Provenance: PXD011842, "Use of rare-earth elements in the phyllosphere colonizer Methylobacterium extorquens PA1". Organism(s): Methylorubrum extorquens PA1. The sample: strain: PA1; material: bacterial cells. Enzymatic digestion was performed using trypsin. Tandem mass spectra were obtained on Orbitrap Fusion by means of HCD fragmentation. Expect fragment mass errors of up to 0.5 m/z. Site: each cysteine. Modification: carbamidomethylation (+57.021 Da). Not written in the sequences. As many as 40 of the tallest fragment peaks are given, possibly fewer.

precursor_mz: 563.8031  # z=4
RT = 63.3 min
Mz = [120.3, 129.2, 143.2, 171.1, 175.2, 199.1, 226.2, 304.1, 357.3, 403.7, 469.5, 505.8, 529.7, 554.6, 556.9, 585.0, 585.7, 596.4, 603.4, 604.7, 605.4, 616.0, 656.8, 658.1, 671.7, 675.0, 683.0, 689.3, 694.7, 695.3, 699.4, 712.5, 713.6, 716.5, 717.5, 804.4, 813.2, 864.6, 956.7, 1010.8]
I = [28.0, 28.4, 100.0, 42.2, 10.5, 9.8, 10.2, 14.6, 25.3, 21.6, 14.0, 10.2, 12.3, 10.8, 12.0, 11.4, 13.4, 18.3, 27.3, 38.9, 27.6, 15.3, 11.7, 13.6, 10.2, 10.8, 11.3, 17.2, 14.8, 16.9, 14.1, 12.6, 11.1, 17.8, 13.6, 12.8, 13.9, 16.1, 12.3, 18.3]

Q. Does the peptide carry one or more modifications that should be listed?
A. No reportable modification.

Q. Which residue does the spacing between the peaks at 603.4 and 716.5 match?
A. Measured gap 113.1 versus residue mass 113.1: a match to leucine or isoleucine (L/I).

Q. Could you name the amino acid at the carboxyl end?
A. Residue: arginine (R).

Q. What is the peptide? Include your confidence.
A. GLDTLKVESTPTFFINGEKR, confident, 99%

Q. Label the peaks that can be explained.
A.
| m/z | ion |
|---|---|
| 120.3 | imm(F) |
| 143.2 | a2 |
| 171.1 | b2 |
| 175.2 | y1 |
| 603.4 | y5 |
| 604.7 | y10++ |
| 716.5 | y6 |
| 813.2 | y14++ |
| 1010.8 | y8 |

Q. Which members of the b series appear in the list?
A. b2.

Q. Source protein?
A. Thioredoxin domain-containing protein (TK0001_2558, A0A2N9APU6), residues 179 to 198; number of other genes with the same peptide: 1.